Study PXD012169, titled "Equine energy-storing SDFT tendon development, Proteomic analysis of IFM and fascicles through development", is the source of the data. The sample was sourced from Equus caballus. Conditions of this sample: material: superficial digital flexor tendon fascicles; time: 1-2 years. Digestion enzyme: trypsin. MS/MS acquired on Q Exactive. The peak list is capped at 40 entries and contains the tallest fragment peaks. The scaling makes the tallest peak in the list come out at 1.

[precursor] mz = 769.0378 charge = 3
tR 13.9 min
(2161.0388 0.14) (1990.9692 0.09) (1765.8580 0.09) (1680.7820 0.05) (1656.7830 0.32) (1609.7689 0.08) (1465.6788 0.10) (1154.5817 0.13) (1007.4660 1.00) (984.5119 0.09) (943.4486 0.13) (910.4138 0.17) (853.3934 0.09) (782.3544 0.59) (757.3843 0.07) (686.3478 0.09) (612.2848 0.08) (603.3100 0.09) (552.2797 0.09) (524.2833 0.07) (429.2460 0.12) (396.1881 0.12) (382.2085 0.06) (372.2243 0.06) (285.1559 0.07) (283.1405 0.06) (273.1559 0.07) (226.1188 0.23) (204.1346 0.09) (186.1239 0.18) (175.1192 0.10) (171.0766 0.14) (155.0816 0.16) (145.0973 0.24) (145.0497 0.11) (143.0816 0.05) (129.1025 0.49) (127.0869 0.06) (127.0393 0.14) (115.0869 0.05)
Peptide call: GSP[+15.9949]GP[+15.9949]QGVKGESGKPGAP[+15.9949]GHNGER
Confidence: 30%
Other contenders: none
Fragment annotation: {"1007.47": "y10", "782.35": "y7", "226.12": "internal PGA", "910.41": "y9", "2161.04": "y22", "396.19": "internal PGAP[+15.9949]G", "1465.68": "y15", "175.12": "y1", "853.39": "y8", "1990.97": "y20", "612.28": "y5", "285.16": "internal QGV", "273.16": "internal SGK"}